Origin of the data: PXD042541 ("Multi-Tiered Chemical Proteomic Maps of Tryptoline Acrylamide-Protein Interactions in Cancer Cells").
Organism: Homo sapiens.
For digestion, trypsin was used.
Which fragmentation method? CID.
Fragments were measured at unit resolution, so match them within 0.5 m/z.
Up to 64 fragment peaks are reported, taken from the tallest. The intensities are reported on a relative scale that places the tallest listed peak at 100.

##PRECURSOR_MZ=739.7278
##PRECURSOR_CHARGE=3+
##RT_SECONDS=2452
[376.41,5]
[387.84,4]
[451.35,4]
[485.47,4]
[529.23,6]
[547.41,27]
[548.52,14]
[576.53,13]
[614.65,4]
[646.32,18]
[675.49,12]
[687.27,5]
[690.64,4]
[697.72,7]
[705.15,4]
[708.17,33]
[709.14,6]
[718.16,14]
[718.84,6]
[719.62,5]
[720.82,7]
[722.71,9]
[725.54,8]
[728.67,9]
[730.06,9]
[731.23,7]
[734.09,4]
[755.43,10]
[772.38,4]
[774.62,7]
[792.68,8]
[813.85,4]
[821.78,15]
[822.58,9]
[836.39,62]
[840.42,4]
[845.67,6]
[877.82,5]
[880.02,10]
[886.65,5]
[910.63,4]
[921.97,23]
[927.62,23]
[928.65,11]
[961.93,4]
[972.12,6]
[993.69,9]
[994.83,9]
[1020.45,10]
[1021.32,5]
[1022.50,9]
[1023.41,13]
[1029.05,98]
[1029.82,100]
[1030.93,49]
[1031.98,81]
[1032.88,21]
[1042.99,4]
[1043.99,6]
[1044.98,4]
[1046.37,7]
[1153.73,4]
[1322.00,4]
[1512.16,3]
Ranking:
* (tmtpro)-AAEVVASAMRPGPESPSTR	0.99
Modified residues: a TMTpro tag on the N-terminus
Bond coverage: 8 of 18
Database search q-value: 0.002
Neutral mass: 2216.162 Da
Assigned peaks:
547.41 → y5
927.62 → y9
687.27 → y13(2+)
722.71 → y14(2+)
821.78 → y16(2+)
376.41 → b1
576.53 → b3
675.49 → b4
774.62 → b5
845.67 → b6
646.32 → b10(2+)
836.39 → b14(2+)
1022.50 → b18(2+)
755.43 → y7-H2O
734.09 → prec-H2O(3+)
928.65 → y9 M+1